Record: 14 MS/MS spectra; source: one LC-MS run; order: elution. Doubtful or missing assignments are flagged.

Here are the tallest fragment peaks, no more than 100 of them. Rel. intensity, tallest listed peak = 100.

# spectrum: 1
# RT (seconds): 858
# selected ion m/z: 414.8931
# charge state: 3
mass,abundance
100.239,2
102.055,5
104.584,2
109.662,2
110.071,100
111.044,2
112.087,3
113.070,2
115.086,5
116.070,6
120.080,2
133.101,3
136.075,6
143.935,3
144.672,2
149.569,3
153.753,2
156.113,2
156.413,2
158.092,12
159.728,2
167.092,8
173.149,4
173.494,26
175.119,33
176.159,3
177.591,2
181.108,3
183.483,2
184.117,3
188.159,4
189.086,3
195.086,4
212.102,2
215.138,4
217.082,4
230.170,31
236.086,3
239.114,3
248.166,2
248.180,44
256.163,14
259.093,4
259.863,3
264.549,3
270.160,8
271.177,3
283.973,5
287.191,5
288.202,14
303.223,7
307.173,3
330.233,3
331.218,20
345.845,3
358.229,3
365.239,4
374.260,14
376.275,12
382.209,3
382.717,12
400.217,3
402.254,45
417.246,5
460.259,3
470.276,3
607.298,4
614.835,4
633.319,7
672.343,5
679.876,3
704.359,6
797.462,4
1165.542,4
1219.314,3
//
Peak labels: 175.12: y1 +R | 288.20: y2 +I | 417.25: y3 +E | 633.32: y5 +SE | 704.36: y6 +A | 331.22: b1 +[TMT6plex]-T | 402.25: b2 +A | 270.16: b3^2 +H | 158.09: y1-NH3 | 271.18: y2-NH3 | 400.22: y3-NH3 | 303.22: a1 | 374.26: a2 | 189.09: int(SE-CO) | 217.08: int(SE) | 259.09: int(EE) | 102.06: E immonium | 110.07: H immonium | 112.09: R-NH3 immonium | 230.17: intact tag
Proposed peptides: {"[TMT6plex]-TAHASEEIR": 0.90}

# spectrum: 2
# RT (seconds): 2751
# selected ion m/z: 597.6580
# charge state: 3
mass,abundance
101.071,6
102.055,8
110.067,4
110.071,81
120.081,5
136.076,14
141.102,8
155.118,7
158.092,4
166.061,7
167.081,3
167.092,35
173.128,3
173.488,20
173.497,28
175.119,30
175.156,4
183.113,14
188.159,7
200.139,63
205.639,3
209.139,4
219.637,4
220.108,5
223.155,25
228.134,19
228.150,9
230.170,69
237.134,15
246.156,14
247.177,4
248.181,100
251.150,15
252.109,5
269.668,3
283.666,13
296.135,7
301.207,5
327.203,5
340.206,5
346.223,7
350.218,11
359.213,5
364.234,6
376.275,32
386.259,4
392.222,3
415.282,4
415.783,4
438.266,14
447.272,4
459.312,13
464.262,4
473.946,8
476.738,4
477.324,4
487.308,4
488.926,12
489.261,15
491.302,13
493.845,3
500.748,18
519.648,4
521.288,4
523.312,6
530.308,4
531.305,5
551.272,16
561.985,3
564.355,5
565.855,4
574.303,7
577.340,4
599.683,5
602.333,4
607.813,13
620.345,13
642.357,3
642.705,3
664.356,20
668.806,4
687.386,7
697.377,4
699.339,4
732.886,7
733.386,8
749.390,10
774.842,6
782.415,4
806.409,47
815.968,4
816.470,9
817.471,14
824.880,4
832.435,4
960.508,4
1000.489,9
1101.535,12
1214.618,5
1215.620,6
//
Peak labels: -
Proposed peptides: no reliable match

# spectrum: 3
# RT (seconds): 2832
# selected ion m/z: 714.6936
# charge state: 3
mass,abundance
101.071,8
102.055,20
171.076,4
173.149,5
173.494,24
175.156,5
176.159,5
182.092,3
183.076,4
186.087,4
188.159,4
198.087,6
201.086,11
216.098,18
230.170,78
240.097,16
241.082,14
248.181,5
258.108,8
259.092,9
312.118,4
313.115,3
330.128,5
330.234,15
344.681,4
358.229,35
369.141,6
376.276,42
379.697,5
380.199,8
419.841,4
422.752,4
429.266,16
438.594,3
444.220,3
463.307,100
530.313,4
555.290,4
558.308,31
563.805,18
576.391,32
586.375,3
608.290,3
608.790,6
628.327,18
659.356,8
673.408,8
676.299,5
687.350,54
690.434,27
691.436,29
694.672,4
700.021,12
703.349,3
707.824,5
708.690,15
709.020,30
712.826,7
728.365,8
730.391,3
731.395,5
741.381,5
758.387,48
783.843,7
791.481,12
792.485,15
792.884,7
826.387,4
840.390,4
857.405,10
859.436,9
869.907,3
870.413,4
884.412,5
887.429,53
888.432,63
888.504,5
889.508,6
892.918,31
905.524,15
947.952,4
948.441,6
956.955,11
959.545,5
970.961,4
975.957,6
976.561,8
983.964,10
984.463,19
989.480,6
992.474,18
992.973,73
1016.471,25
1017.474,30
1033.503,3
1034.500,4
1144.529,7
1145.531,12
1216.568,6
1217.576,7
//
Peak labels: -
Proposed peptides: unidentified

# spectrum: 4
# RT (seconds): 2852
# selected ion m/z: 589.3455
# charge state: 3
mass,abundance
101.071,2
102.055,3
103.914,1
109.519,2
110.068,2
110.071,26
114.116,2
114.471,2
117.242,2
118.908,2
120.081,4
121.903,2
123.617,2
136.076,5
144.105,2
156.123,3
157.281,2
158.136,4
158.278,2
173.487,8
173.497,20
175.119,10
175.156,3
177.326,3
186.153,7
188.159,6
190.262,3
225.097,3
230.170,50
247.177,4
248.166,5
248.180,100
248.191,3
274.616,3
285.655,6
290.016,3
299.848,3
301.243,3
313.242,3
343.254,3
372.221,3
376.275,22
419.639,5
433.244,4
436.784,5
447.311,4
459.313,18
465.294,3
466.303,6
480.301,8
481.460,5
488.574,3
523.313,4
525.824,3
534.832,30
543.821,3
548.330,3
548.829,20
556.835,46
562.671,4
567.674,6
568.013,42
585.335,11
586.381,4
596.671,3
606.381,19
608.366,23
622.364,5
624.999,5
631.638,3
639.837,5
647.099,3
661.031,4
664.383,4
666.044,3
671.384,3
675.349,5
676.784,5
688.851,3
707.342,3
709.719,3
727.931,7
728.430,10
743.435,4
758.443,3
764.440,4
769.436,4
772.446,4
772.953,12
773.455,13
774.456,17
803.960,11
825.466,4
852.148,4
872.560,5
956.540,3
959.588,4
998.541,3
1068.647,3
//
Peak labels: -
Proposed peptides: unassigned

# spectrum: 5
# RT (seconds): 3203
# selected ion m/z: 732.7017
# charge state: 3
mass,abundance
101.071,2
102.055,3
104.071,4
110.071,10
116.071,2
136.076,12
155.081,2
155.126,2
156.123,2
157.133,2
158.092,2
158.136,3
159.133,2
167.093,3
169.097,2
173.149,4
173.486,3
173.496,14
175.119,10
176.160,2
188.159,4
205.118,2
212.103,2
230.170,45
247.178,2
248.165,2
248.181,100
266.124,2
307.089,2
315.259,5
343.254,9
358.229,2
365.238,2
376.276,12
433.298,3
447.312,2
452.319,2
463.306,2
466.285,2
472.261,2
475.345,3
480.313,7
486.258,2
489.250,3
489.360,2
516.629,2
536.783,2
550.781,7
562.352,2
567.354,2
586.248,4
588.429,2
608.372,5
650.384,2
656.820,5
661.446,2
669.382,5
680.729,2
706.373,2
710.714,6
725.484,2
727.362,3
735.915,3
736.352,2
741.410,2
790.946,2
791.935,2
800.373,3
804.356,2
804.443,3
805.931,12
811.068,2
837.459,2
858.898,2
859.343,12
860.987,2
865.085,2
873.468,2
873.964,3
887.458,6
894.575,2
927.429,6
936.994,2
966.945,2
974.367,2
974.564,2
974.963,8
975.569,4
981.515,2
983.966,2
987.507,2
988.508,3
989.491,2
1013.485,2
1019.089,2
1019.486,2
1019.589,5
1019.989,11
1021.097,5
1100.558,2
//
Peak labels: -
Proposed peptides: not identified

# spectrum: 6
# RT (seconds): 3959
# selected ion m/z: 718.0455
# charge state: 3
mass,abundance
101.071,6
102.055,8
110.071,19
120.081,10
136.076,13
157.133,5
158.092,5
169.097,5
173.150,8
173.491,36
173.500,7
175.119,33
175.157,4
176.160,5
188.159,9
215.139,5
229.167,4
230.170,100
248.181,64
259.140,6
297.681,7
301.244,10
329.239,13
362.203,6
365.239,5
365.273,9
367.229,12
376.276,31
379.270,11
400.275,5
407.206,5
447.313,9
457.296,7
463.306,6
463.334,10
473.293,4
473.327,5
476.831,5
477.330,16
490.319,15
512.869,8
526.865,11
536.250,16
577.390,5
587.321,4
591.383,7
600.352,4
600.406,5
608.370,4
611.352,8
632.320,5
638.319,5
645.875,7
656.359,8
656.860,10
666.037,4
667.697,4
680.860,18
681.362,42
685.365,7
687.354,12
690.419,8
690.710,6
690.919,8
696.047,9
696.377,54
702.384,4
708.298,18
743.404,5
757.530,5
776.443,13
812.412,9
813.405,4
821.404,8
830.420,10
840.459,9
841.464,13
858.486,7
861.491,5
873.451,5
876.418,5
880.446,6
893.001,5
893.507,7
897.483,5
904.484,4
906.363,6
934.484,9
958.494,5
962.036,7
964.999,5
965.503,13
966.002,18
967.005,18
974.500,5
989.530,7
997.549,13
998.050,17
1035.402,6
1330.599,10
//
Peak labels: -
Proposed peptides: no peptide assigned

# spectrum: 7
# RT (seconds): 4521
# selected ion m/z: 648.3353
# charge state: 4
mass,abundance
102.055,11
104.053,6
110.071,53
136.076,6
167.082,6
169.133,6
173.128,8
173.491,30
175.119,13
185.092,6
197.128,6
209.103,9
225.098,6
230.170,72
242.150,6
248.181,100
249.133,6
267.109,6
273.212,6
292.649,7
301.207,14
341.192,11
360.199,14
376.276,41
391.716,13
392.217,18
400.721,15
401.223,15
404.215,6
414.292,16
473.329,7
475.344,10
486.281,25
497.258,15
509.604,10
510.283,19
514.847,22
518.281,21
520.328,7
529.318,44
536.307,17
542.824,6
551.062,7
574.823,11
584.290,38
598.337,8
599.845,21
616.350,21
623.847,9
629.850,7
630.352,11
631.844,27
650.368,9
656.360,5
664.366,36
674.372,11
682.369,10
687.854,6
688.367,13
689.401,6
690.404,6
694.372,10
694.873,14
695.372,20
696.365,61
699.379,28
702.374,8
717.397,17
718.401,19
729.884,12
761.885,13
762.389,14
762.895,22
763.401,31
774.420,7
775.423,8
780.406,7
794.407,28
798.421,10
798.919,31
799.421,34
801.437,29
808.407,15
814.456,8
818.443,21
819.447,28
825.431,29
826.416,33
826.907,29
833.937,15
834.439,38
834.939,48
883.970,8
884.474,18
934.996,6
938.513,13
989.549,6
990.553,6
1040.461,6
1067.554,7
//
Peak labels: -
Proposed peptides: no reliable match
Several fragments fit a peptide of similar m/z: [TMT6plex]-K[TMT6plex]MEGDLNEM[Oxidation]EIQLSHANR, 4+, precursor 648.08. Ions: 175.12: y1 | 360.20: y3 | 497.26: y4 | 584.29: y5 | 825.43: y7 | 938.51: y8 | 1067.55: y9

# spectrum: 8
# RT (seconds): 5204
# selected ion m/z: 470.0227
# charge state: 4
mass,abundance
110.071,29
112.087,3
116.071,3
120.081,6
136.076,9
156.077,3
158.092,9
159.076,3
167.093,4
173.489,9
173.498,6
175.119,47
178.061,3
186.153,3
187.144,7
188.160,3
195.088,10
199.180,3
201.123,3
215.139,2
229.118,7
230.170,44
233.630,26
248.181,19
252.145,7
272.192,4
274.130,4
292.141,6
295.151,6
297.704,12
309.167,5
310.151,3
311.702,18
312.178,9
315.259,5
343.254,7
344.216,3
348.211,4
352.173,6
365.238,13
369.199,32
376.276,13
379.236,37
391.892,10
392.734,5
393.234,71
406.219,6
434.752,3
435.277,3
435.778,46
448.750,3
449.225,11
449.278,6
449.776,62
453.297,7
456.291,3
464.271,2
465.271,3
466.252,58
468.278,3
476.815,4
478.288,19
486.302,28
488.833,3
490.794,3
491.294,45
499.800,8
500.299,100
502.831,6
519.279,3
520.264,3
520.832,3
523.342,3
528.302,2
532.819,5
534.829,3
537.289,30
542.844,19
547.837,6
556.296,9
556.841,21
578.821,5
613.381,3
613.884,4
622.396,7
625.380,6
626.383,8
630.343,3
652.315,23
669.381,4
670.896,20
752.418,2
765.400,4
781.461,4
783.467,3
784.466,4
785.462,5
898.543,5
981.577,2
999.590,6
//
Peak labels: -
Proposed peptides: not identified

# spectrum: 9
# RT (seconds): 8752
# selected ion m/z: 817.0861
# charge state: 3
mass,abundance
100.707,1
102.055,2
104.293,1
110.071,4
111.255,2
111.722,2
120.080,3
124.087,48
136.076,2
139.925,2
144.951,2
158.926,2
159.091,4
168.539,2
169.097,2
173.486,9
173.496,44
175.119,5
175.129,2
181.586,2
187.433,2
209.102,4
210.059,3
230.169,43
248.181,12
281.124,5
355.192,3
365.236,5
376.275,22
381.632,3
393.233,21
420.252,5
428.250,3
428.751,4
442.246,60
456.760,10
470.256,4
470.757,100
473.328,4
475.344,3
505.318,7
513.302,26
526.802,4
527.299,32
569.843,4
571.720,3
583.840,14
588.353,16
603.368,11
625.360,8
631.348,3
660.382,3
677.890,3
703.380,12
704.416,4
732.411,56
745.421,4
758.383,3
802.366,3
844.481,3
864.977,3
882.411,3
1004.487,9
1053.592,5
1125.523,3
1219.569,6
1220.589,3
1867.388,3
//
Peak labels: -
Proposed peptides: not identified

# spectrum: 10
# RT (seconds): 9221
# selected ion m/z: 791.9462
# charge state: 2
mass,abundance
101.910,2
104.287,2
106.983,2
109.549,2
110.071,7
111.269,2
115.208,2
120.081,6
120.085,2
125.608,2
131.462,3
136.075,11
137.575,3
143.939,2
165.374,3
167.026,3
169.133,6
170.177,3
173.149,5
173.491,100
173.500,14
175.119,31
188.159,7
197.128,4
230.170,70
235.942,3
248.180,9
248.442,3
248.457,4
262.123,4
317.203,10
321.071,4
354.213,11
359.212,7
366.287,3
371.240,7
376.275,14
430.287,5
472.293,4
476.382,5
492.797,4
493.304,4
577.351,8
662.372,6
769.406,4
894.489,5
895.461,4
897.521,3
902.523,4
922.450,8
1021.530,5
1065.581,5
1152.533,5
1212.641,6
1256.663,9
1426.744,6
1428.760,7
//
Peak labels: 175.12: y1 +R | 371.24: y3 +PV | 1256.66: y10 | 902.52: b6 | 1065.58: b7 +Y | 1212.64: b8 +F | 354.21: y3-NH3 | 120.08: F immonium | 136.08: Y immonium | 230.17: intact tag
Proposed peptides: {"[TMT6plex]-PPYTITYFPVR": 0.60}

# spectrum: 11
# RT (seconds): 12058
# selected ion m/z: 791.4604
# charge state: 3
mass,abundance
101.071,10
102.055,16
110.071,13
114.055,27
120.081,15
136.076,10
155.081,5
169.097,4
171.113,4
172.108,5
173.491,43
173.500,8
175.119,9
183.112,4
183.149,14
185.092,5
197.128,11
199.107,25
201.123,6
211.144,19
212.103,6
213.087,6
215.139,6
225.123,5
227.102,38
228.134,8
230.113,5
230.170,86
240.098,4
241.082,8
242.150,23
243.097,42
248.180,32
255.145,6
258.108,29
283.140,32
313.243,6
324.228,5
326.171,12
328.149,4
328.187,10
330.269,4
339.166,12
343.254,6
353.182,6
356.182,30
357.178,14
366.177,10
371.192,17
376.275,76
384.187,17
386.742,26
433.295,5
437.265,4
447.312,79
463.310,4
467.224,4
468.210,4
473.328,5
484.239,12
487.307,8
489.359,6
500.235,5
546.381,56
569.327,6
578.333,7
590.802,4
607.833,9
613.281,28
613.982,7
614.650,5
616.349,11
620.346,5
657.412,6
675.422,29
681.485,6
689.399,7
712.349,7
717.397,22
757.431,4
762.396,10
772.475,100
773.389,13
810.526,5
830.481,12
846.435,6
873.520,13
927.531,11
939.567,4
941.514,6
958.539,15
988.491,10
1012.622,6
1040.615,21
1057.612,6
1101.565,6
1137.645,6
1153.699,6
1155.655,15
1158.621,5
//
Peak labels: 376.28: y1 +K[TMT6plex] | 489.36: y2 +L | 546.38: y3 +G | 675.42: y4 +E | 772.48: y5 +P | 386.74: y5^2 | 1155.66: y9 | 578.33: y9^2 | 343.25: b1 +[TMT6plex]-L | 657.41: y4-H2O | 1137.65: y9-H2O | 569.33: y9-H2O^2 | 384.19: int(PSQA) | 101.07: Q immonium | 102.06: E immonium | 230.17: intact tag
Proposed peptides: {"[TMT6plex]-LDDSSK[TMT6plex]LPSQAPEGLK[TMT6plex]": 0.90}

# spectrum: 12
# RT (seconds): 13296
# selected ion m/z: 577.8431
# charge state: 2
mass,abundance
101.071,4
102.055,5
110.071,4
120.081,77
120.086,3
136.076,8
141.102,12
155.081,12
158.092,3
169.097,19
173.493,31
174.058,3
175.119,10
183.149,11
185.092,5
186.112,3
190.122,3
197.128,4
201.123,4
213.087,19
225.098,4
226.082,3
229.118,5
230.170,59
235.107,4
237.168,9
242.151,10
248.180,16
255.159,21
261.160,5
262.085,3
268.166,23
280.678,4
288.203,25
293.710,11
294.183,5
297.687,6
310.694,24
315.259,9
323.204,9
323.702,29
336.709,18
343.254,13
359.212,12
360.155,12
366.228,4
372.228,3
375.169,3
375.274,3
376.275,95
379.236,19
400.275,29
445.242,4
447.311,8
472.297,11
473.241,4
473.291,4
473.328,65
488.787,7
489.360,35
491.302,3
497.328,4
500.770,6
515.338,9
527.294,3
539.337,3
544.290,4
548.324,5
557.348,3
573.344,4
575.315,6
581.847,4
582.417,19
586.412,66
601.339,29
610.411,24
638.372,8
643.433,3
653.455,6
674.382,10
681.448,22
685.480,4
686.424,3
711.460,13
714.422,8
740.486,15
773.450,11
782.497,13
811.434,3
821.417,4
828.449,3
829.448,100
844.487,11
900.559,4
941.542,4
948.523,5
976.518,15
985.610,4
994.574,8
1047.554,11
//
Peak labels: -
Proposed peptides: no confident match
Several fragments fit a peptide of similar m/z: [TMT6plex]-IGPIATPDFIQNAPGLPK[TMT6plex], 4+, precursor 577.59. Ions: 376.28: y1 | 400.28: b2 | 473.33: y2 | 497.33: b3 | 586.41: y3 | 610.41: b4 | 643.43: y4 | 681.45: b5 | 740.49: y5 | 782.50: b6 | 994.57: b8

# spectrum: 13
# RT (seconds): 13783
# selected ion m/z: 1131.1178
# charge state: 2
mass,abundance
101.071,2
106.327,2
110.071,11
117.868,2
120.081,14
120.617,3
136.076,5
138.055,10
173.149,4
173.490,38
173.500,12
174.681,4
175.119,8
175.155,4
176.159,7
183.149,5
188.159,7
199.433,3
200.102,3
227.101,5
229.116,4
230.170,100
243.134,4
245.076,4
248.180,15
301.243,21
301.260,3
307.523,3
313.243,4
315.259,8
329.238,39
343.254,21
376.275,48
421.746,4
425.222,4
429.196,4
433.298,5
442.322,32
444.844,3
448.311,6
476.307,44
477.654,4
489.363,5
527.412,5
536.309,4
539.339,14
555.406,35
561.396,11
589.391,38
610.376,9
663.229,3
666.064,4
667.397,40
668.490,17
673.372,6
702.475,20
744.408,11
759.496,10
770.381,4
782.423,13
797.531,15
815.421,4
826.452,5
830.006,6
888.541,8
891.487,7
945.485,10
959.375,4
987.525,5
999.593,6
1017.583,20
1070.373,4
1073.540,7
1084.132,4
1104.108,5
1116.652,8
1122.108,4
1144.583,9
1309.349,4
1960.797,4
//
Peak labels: -
Proposed peptides: not identified

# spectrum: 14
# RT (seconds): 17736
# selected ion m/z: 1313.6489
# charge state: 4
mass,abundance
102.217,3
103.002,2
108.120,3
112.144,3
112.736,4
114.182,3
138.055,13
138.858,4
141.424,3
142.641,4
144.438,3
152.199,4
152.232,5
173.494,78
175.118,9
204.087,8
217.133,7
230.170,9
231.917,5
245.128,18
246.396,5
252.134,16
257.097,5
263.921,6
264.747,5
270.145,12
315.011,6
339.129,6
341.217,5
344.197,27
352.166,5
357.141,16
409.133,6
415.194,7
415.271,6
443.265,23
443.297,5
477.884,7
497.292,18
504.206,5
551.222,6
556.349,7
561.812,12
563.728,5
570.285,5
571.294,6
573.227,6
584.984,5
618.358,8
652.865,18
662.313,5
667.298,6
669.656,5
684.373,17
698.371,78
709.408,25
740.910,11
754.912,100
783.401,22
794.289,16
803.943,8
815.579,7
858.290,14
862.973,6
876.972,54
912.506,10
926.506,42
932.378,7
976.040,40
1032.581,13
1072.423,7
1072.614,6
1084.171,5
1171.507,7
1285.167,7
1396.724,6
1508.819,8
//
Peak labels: -
Proposed peptides: unidentified

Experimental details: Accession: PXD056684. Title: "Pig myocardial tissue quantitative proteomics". The specimen is from Sus scrofa domesticus. Recorded for this sample: strain: Large White; material: myocardial tissue. Digestion of the proteins employed trypsin. Spectra were recorded on Orbitrap Fusion using HCD fragmentation.